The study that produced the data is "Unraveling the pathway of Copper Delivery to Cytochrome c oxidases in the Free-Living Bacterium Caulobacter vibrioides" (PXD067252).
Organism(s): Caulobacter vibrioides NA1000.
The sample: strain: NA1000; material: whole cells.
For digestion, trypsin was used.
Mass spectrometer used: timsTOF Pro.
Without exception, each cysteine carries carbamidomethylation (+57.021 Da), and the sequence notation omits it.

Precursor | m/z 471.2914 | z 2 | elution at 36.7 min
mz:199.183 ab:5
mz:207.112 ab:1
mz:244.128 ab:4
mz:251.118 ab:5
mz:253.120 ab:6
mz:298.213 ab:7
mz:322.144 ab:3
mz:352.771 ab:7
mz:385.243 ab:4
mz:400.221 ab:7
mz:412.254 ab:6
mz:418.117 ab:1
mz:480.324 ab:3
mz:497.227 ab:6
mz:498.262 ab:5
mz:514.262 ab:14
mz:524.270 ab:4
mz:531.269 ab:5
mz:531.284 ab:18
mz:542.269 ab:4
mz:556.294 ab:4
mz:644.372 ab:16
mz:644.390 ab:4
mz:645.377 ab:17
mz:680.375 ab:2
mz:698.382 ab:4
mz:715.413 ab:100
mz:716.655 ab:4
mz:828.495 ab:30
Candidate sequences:
1. LLALNLER (almost certain)
Elemental formula: C42H76N12O12
Theoretical neutral mass: 940.5706 Da
Precursor mass error: -2.5 ppm
Share of listed intensity explained: 70%
Backbone bonds with an ion: 4 of 7
Taxon: Caulobacter vibrioides
Order not shown by the fragments: N5-R8
Fragment assignments: y4 at 531.284, y5 at 644.372, y6 at 715.413, y7 at 828.495, b3 at 298.213, y3-17 at 400.221, y4-17 at 514.262, y6-17 at 698.382, a2 at 199.183, internal LALN at 412.254